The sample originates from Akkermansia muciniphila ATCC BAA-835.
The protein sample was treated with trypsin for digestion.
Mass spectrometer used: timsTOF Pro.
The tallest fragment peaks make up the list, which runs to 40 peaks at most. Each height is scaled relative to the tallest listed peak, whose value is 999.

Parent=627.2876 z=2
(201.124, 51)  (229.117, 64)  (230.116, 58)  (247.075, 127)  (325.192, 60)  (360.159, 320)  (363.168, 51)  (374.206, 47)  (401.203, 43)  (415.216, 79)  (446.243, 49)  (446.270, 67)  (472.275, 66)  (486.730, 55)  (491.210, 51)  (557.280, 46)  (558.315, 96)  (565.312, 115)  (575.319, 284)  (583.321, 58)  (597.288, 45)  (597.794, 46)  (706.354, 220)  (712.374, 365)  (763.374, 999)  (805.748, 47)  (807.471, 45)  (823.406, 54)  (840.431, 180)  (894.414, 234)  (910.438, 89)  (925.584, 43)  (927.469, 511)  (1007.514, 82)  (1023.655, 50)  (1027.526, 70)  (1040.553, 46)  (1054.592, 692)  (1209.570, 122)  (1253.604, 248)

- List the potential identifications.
  MDLMGMESLAR
P(correct): 99%

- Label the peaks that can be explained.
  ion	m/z
y7	763.37
b3	360.16
y5	575.32
y8	894.41
y6	706.35
b2	247.08
y9	1007.51
y4	446.27
int(ESLA)	401.20

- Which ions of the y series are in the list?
  y4, y5, y6, y7, y8 and y9.

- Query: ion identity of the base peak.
  The ion observed at m/z 763.374 is y7. It represents the last 7 residues (GMESLAR), charge 1+.

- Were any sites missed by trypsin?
  There are none.

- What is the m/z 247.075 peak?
  Peak at m/z 247.075, assigned b2: the first 2 residues (MD), charge 1+.